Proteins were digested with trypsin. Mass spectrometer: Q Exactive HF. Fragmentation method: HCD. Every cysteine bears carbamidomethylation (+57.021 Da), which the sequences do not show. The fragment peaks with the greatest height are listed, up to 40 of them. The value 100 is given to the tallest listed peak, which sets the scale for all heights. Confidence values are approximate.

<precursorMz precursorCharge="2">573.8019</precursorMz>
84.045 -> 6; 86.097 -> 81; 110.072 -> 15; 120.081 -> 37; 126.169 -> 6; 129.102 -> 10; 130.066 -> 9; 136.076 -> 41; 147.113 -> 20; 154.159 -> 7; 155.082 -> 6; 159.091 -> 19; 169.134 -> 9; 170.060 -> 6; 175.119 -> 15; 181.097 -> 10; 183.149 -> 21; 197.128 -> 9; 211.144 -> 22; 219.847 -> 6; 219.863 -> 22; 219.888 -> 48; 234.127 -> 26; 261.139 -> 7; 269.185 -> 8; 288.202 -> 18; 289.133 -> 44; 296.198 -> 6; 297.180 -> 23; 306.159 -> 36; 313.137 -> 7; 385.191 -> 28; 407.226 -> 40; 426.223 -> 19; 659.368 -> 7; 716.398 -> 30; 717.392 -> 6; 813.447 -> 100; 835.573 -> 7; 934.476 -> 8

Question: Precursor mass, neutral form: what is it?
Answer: Multiplying (m/z − 1.00728) by 2 gives a neutral mass of 1145.589 Da.

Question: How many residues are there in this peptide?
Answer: Number of residues: 9.

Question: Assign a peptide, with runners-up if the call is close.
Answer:
  WFPGIEELR, probability 99%

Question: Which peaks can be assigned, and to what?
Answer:
84.045	E-H2O immonium
86.097	L/I immonium
120.081	F immonium
155.082	internal PG
159.091	W immonium
175.119	y1
288.202	y2
306.159	a2
407.226	y7^2+
659.368	y5
716.398	y6
813.447	y7

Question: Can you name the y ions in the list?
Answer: y1, y2, y5, y6 and y7.

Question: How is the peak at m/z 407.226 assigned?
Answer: That's y7^2+ at m/z 407.226, in other words the last 7 residues (PGIEELR), charge 2+.

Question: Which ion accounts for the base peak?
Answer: At m/z 813.447: y7, corresponding to the last 7 residues (PGIEELR), charge 1+.

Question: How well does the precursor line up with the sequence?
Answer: Since the calculated m/z is 573.8007, the error works out to +2.0 ppm.